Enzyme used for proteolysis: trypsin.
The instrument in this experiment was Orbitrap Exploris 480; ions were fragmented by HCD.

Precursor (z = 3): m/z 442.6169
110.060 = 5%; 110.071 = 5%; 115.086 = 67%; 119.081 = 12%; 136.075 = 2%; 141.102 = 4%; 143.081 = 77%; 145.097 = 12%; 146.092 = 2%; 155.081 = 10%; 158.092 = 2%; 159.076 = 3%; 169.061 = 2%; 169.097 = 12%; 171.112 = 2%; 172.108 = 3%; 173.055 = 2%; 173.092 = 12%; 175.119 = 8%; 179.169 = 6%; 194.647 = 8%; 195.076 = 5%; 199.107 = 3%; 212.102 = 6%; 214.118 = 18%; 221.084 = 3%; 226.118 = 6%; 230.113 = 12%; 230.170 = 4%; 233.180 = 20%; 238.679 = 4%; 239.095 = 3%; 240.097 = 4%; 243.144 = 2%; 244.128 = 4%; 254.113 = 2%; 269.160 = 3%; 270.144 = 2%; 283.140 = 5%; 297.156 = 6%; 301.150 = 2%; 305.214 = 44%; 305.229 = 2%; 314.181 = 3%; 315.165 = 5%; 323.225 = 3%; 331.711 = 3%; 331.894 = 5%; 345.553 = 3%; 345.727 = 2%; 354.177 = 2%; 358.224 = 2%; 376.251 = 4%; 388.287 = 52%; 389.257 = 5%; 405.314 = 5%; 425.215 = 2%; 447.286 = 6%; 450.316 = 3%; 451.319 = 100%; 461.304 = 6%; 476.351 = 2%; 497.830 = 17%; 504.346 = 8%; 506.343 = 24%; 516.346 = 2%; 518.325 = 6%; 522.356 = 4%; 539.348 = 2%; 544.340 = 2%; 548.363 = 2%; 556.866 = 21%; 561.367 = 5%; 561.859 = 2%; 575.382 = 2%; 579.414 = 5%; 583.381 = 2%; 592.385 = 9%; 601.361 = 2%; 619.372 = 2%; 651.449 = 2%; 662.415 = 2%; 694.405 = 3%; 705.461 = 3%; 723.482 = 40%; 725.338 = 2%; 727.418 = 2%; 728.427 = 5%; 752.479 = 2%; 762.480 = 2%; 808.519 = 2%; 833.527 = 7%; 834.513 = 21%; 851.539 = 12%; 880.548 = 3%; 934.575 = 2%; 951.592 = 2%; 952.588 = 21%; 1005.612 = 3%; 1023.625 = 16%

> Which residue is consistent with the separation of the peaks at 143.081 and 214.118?
The gap equals 71.037 and corresponds to alanine (A), which has a residue mass of 71.037.

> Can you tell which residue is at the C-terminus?
K (lysine).

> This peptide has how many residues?
Length: 7 residues.

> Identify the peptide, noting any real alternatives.
AAATQK[TMTpro]K[TMTpro]
How sure: 85%
Close rivals: none

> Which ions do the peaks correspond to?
{"a2": 115.09, "b2": 143.08, "b3": 214.12, "AAT-H2O internal": 226.12, "AAT internal": 244.13, "ATQ-H2O internal": 283.14, "b4-H2O": 297.16, "ATQ internal": 301.15, "whole tag": 305.21, "b4": 315.17, "b5-H2O": 425.22, "y1": 451.32, "y3-NH3^2": 497.83, "y3^2": 506.34, "y4^2": 556.87, "y5-H2O^2": 583.38, "y5^2": 592.39, "TQK[TMTpro] internal": 662.42}

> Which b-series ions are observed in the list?
b2, b3 and b4.